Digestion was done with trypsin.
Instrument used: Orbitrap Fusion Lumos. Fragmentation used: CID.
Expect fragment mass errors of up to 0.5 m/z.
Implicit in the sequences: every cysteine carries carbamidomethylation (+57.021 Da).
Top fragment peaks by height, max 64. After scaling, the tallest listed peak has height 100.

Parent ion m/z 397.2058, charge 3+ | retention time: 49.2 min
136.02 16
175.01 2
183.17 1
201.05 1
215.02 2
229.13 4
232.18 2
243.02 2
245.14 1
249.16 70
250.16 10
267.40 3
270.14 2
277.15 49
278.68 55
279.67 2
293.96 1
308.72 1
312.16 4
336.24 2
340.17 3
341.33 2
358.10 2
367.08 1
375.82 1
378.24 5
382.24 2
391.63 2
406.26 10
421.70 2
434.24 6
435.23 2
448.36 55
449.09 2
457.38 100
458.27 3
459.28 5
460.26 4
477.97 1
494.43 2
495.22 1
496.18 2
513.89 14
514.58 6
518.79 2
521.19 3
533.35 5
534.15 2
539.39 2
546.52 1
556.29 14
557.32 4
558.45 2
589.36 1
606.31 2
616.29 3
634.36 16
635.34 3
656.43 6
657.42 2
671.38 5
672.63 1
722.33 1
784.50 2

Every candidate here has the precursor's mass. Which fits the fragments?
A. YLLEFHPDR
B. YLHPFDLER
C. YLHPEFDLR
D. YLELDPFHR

The answer is D, YLELDPFHR. Compare the matched b and y ions: 7 for A, 5 for B, 5 for C and 14 for D.

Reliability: almost certain
Labelled peaks: 136.02 = imm. Y | 249.16 = a2 | 277.15 = b2 | 278.68 = y4++ | 312.16 = y2 | 336.24 = y5++ | 378.24 = a3 | 406.26 = b3 | 448.36 = y7-H2O++ | 457.38 = y7++ | 459.28 = y3 | 513.89 = y8++ | 556.29 = y4 | 557.32 = y4 iso1 | 616.29 = b5-H2O | 634.36 = b5 | 635.34 = b5 iso1 | 671.38 = y5